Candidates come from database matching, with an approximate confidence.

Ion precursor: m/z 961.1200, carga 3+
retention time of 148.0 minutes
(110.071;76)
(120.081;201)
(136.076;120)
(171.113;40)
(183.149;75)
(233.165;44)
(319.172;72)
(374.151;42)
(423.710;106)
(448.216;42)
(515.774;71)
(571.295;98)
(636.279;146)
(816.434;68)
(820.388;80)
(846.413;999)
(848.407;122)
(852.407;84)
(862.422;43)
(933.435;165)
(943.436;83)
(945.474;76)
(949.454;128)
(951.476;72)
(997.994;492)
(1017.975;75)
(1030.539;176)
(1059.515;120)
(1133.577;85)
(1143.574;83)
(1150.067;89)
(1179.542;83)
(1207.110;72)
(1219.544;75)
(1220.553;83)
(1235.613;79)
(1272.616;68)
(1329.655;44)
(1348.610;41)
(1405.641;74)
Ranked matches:
1. YYLVHQEPLENFQC[Carbamidomethyl]NVPLGMESGR via the M+1 peak: 0.80
2. YYLVHQEPLENFQ[Deamidated]C[Carbamidomethyl]NVPLGMESGR: 0.05
Organism: Homo sapiens
Fragment annotation for the leading candidate:
* 110.071 = imm(H)
* 120.081 = imm(F)
* 136.076 = imm(Y)
* 171.113 = internal LG
* 319.172 = y3
* 423.710 = y8^2
* 448.216 = y4
* 636.279 = y6
* 846.413 = y8
* 933.435 = b7
* 945.474 = y9
* 1017.975 = b16^2
* 1059.515 = y10
* 1143.574 = b9
* 1219.544 = y11
* 1220.553 = y11+i
* 1272.616 = b10

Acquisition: The sample analysed here came from Homo sapiens. Enzyme used for proteolysis: trypsin. Fragmentation type: HCD.